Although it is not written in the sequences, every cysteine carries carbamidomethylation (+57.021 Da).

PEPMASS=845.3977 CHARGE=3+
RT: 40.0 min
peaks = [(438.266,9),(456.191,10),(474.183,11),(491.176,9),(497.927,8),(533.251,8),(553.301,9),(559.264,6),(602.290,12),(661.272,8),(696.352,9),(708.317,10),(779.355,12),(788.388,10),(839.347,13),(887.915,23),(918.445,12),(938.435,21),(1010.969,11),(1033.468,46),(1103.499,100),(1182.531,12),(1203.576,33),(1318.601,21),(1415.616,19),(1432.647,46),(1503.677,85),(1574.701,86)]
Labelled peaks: 438.266 y3 +YKK | 553.301 y4 +D | 918.445 y6 +W[Dioxidation]F | 1033.468 y7 +D | 1203.576 y9 +GI | 602.290 y9^2+ | 1318.601 y10 +D | 1432.647 y11 +N | 1503.677 y12 +A | 1574.701 y13 +A | 887.915 y15^2+ +SL | 1010.969 y17^2+ +M[Oxidation]V | 1182.531 y20^2+ +DDI | 1415.616 y11-NH3 | 708.317 y11-NH3^2+ | 779.355 y13-NH3^2+
Interpretation: GIDDIM[Oxidation]VSLAANDGIDW[Dioxidation]FDYKK
Confidence: fairly high, 85%
Modified residues: oxidation on M6 and dioxidation on W17; Error: +1.2 ppm; Backbone bonds with an ion: 12 of 21

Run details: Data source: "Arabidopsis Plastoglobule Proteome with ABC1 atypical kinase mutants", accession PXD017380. Sample species: Arabidopsis thaliana. Sample details: strain: Col-0; time: 2.5 weeks growth; medium: soil, 16 hour photoperiod. Enzyme used for proteolysis: trypsin. Which instrument? Q Exactive.